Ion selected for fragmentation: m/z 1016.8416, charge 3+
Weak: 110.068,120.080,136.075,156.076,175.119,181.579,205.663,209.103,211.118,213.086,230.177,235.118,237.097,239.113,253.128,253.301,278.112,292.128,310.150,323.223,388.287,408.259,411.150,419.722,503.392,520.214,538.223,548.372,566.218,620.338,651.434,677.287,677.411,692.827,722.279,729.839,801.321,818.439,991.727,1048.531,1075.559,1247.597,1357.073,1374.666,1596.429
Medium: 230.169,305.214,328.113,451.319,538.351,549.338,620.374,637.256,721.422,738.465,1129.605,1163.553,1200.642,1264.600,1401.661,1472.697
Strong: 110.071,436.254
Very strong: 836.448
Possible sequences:
1. (+304.21)-MIATDPDDTHAYNVADFESLSK(+304.21) (firm)
Mods: a TMTpro tag on the N-terminus and a TMTpro tag on K22
Theoretical neutral mass: 3047.5043 Da
Matched intensity: 77%
Backbone bonds with an ion: 16 of 21
Species: Mus musculus
Observed mass: 3047.503 Da
Fragment assignments: 451.319 = y1; 538.351 = y2; 651.434 = y3; 738.465 = y4; 1129.605 = y7; 1200.642 = y8; 436.254 = b1; 549.338 = b2; 620.374 = b3; 721.422 = b4; 836.448 = b5; 1048.531 = b7; 1163.553 = b8; 1264.600 = b9; 1401.661 = b10; 1472.697 = b11; 818.439 = b5-H2O; 408.259 = a1; 209.103 = HA internal; 211.118 = TH-CO internal; 213.086 = DP internal; 239.113 = TH internal; 278.112 = YN internal; 310.150 = THA internal; 328.113 = DPD internal; 566.218 = PDDTH internal; 637.256 = PDDTHA internal; 110.071 = immonium H; 120.080 = immonium F; 136.075 = immonium Y; 305.214 = whole tag

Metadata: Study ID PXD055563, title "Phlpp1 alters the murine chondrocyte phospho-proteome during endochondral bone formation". This one is from Mus musculus. Cell lysis in SDS/TEAB, S-trap trypsin digestion, TMTpro labelling, basic pH fractionation into 12 concatenated fractions; part analysed as total proteome, rest Fe-NTA phosphopeptide enriched; nanoLC C18 120 min gradient, Orbitrap Eclipse DDA. Sample details: material: chondrocytes; extract: total protein (unenriched); fraction: 11. Protease: trypsin.